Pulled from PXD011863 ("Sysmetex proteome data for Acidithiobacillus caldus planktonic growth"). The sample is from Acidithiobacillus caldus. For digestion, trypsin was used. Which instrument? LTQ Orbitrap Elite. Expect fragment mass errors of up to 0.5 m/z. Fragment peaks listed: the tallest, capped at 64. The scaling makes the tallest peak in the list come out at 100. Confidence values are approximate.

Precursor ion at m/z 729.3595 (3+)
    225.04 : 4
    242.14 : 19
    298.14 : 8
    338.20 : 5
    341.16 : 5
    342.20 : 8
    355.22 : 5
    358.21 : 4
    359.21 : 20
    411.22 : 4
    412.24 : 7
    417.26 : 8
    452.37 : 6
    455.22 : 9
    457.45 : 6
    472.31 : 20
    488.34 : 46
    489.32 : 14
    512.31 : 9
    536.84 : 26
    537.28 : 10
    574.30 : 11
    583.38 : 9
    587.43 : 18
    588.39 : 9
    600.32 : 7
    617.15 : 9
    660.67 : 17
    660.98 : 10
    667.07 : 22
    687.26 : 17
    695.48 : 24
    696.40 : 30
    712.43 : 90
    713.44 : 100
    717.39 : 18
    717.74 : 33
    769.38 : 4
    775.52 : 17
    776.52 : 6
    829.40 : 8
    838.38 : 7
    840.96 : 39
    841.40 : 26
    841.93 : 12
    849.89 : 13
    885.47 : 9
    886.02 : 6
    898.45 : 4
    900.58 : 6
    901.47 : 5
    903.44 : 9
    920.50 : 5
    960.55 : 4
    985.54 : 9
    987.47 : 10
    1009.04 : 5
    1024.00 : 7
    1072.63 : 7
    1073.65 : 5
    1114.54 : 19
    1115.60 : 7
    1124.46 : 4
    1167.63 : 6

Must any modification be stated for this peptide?
No reportable modification.

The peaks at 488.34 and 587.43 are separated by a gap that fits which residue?
Gap of 99.09 observed, consistent with residue mass 99.07 for valine (V).

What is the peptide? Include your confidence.
GLPIMAEGESEPAESTVAELR
Probability correct: 99%

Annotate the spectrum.
417.26 = y3, 488.34 = y4, 489.32 = y4 M+1, 512.31 = b5, 536.84 = y10^2+, 583.38 = b6, 587.43 = y5, 588.39 = y5 M+1, 712.43 = b7, 769.38 = b8, 775.52 = y7, 776.52 = y7 M+1, 840.96 = b17-H2O^2+, 849.89 = b17^2+, 885.47 = b18^2+, 898.45 = b9, 903.44 = y17^2+, 985.54 = b10, 1072.63 = y10, 1073.65 = y10 M+1, 1114.54 = b11, 1115.60 = b11 M+1

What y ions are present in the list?
y3, y4, y5, y7, y10 and y17.

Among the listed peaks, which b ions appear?
b5, b6, b7, b8, b9, b10, b11, b17 and b18.